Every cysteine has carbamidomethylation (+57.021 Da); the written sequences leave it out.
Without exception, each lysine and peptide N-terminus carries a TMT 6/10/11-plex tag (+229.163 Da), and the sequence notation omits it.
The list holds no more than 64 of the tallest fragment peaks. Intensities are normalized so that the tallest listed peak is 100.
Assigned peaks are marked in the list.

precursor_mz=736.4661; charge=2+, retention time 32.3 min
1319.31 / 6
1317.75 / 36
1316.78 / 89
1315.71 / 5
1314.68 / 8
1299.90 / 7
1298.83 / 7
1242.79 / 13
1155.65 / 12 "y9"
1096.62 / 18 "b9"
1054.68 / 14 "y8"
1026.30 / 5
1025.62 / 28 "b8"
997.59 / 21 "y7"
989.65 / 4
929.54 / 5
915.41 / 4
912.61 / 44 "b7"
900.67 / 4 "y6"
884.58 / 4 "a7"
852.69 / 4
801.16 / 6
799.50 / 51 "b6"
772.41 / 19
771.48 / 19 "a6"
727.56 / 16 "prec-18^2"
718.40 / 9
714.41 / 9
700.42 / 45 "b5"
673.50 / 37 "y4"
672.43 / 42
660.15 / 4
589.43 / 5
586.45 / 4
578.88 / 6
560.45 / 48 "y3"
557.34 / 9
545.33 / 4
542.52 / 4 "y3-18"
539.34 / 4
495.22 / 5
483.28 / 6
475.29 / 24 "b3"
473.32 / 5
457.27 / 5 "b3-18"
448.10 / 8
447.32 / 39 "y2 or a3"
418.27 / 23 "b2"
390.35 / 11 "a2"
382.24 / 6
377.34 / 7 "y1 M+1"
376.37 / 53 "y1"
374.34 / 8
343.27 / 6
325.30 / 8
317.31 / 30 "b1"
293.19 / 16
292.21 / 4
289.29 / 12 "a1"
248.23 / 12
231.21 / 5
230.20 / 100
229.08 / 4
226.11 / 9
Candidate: STGPQVILAK
Estimated confidence: secure
Next best: none in contention
Calculated monoisotopic mass: 1470.9176 Da
Share of listed intensity explained: 52%
Neutral mass: 1470.918 Da

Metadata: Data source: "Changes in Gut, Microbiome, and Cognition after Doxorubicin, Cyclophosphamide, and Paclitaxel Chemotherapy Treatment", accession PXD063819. Taxon: Mus musculus. Protein cleavage by trypsin. The experiment used Orbitrap Eclipse as its mass spectrometer. Fragment m/z values are accurate only to about 0.5.